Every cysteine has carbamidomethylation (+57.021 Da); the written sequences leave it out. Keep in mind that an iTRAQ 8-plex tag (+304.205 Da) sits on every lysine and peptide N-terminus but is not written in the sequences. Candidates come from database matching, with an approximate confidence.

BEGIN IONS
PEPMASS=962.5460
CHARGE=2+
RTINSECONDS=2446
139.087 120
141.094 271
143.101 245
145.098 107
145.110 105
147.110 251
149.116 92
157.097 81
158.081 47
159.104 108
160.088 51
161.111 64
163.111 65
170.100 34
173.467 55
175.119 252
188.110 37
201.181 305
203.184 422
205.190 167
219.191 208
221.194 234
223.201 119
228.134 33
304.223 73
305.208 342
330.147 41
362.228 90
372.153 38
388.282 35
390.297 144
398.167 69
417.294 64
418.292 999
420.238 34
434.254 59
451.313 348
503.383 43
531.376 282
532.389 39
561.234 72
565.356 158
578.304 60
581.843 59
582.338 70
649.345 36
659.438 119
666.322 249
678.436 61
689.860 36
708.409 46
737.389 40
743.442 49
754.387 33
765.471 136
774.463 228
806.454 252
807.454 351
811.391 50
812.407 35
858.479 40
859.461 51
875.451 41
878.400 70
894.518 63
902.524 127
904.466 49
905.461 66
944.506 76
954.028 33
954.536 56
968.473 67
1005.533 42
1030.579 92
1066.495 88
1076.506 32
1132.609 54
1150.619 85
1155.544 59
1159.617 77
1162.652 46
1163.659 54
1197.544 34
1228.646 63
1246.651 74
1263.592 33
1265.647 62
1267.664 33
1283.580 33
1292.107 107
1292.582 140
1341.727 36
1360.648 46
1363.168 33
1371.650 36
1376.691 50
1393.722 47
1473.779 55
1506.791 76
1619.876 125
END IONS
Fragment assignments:
ion	m/z
y1 +K	451.31
y2 +N	565.36
y3 +L	678.44
y4 +S	765.47
y5 +E	894.52
y7 +QQ	1150.62
y8 +D	1265.65
y9 +Q	1393.72
y10 +I	1506.79
b1 +I	418.29
b2 +I	531.38
b3 +Q	659.44
b4 +D	774.46
b5 +Q	902.52
b6 +Q	1030.58
b7 +E	1159.62
b8 +S	1246.65
b10 +LN	1473.78
y6-NH3	1005.53
y7-H2O	1132.61
y9-NH3	1376.69
b8-H2O	1228.65
b9-H2O	1341.73
a1	390.30
a2	503.38
parent-NH3++	954.03
cleaved tag	305.21
parent-NH3++ isotope	954.54
Peptide: IIQDQQESLNK [99%]
Modified residues: only the fixed ones
Molecular formula: C69[13C]14H142N22[15N]2O27
Calculated mass: 1923.0887 Da
Precursor error: -5.8 ppm
Intensity explained: 37%
Bonds covered: 10 of 10

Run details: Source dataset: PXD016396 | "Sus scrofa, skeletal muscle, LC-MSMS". The sample under study is from Sus scrofa domesticus. Sample conditions: run type: fraction series; strain: Duroc x Landrace x Large White crossbred; material: longissimus dorsi skeletal muscle; multiplexed diets: control (1.31% lysine), lysine deficiency (0.83% lysine), lysine rescue, pooled reference; fraction: 10. Cleaved with trypsin. Spectra were recorded on Orbitrap Fusion using HCD fragmentation.